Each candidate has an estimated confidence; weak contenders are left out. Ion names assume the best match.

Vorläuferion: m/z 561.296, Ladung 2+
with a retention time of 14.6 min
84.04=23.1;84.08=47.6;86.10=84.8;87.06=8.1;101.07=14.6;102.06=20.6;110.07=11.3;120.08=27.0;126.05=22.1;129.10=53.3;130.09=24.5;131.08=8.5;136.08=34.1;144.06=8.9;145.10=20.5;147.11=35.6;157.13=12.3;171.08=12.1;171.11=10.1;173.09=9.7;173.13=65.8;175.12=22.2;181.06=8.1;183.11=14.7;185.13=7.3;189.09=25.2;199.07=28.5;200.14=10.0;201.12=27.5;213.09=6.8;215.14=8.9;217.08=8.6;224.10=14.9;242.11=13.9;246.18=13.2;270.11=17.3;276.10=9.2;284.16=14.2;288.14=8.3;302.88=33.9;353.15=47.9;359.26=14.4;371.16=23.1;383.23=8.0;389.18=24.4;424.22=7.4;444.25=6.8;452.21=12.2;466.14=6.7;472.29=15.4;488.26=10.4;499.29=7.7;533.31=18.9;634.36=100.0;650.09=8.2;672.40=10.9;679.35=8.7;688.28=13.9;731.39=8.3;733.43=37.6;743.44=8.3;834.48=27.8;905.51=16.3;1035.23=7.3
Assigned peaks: y1 (147.11), y2 (246.18), y3 (359.26), y4 (533.31), y5 (634.36), y6 (733.43), y7 (834.48), y8 (905.51), b2 (217.08), y1-H2O (129.10), y1-NH3 (130.09), y8-H2O(2+) (444.25), b2-H2O (199.07), b3-H2O (270.11), b4-H2O (371.16), a1 (102.06), a2 (189.09), internal-TC[+71.0371]L (389.18), internal-VTC[+71.0371]L (488.26), imm(E-H2O) (84.04), imm(K-NH3) (84.08), imm(L/I) (86.10)
Best candidate: ESATVTC[+71.0371]LVK
Confidence: 0.90
Formula: C47H84N12O17S | Calculated monoisotopic mass: 1120.5798 Da | Intensity explained: 51% | Backbone bonds with an ion: 8 of 9 | Observed mass: 1120.577 Da

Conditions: The sample originates from Mus musculus. Sample conditions: treatment: IgG control pull-down. Protein digestion was performed with trypsin. Note that the data were acquired on Q Exactive with HCD fragmentation.